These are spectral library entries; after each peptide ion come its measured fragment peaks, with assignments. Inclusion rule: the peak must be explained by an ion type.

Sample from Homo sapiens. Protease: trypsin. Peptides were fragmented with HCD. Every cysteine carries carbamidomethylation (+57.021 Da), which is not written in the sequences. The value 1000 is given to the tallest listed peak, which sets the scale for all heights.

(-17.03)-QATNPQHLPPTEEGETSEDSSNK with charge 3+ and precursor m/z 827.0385
110.07 | 51 (imm. H)
129.10 | 146 (y1-H2O)
147.11 | 58 (y1)
183.08 | 41 (b2)
187.07 | 42 (int. EG)
198.09 | 70 (int. TN-H2O)
216.10 | 192 (int. TN)
226.12 | 146 (int. PQ)
261.16 | 120 (y2)
284.13 | 46 (b3)
348.19 | 145 (y3)
363.18 | 154 (int. PQH)
370.17 | 38 (a4)
380.16 | 129 (b4-H2O)
381.14 | 36 (b4-NH3)
398.17 | 131 (b4)
425.21 | 72 (int. PPTE)
435.22 | 397 (y4)
457.20 | 37 (int. PTEE)
476.26 | 196 (int. PQHL)
550.25 | 242 (y5)
554.25 | 218 (int. PPTEE)
606.26 | 69 (b6-NH3)
611.27 | 54 (int. PPTEEG)
679.29 | 209 (y6)
732.34 | 167 (a7)
743.31 | 105 (b7-NH3)
760.34 | 623 (b7)
766.33 | 549 (y7)
794.84 | 176 (y15-H2O^2)
803.84 | 301 (y15^2)
845.43 | 42 (a8)
856.40 | 113 (b8-NH3)
867.37 | 519 (y8)
873.43 | 1000 (b8)
970.48 | 125 (b9)
996.42 | 53 (y9)
1035.42 | 111 (y10-H2O)
1053.44 | 399 (y10)
1588.67 | 49 (y15-H2O)
Probability: 99%

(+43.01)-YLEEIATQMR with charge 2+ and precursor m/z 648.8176
101.07 | 53 (imm. Q)
102.06 | 46 (imm. E)
136.08 | 529 (imm. Y)
158.09 | 42 (y1-NH3)
175.12 | 216 (y1)
179.08 | 721 (a1)
207.08 | 995 (b1)
215.14 | 214 (int. LE-CO)
230.11 | 27 (int. TQ)
241.08 | 62 (int. EE-H2O)
243.13 | 422 (int. LE)
259.09 | 259 (int. EE)
289.13 | 64 (y2-NH3)
292.16 | 40 (a2)
306.16 | 226 (y2)
320.16 | 510 (b2)
354.17 | 54 (int. LEE-H2O)
372.18 | 319 (int. LEE)
417.19 | 36 (y3-NH3)
434.22 | 200 (y3)
449.20 | 314 (b3)
518.24 | 42 (y4-NH3)
535.27 | 547 (y4)
578.25 | 250 (b4)
588.29 | 55 (y5-H2O)
589.28 | 48 (y5-NH3)
606.30 | 1000 (y5)
691.33 | 53 (b5)
701.38 | 34 (y6-H2O)
719.39 | 660 (y6)
830.42 | 86 (y7-H2O)
848.43 | 733 (y7)
959.46 | 119 (y8-H2O)
977.47 | 800 (y8)
1090.56 | 238 (y9)
Probability: 99%

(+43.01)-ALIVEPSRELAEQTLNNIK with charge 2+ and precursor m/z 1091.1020
129.10 | 212 (y1-H2O)
130.09 | 150 (y1-NH3)
147.11 | 197 (y1)
200.14 | 123 (a2)
228.13 | 680 (b2)
229.09 | 90 (int. NN)
260.20 | 152 (y2)
313.22 | 105 (a3)
341.22 | 714 (b3)
342.18 | 76 (int. LNN)
357.22 | 74 (y3-NH3)
374.24 | 203 (y3)
440.29 | 320 (b4)
455.26 | 69 (int. LNNI)
471.26 | 118 (y4-NH3)
488.28 | 276 (y4)
601.37 | 121 (y5)
702.42 | 134 (y6)
781.91 | 90 (b14-H2O^2)
790.92 | 88 (b14^2)
806.94 | 216 (y14^2)
830.47 | 130 (y7)
1018.04 | 85 (b18^2)
1082.59 | 1000 (p-NH3^2)
1151.64 | 141 (b10)
1222.67 | 144 (b11)
1351.72 | 181 (b12)
1479.78 | 104 (b13)
1580.82 | 97 (b14)
1595.84 | 77 (y14-NH3)
1612.86 | 134 (y14)
1693.92 | 98 (b15)
Probability: 99%

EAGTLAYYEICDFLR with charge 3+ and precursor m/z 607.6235
133.04 | 35 (imm. C(cam))
136.08 | 1000 (imm. Y)
158.09 | 41 (y1-NH3)
173.09 | 35 (a2)
175.12 | 250 (y1)
183.08 | 36 (b2-H2O)
207.11 | 63 (int. AY-CO)
215.14 | 78 (int. TL)
235.11 | 77 (int. AY)
265.12 | 70 (int. YE-CO)
271.18 | 37 (y2-NH3)
276.06 | 94 (int. CD)
288.20 | 75 (y2)
293.11 | 139 (int. YE)
299.14 | 88 (int. YY-CO)
327.13 | 31 (int. YY)
341.14 | 167 (b4-H2O)
355.67 | 39 (y5^2)
423.13 | 97 (int. CDF)
435.27 | 300 (y3)
454.23 | 218 (b5-H2O)
525.27 | 271 (b6-H2O)
550.30 | 256 (y4)
688.33 | 132 (b7-H2O)
693.30 | 66 (y5-NH3)
710.33 | 901 (y5)
823.41 | 487 (y6)
952.46 | 433 (y7)
Probability: 99%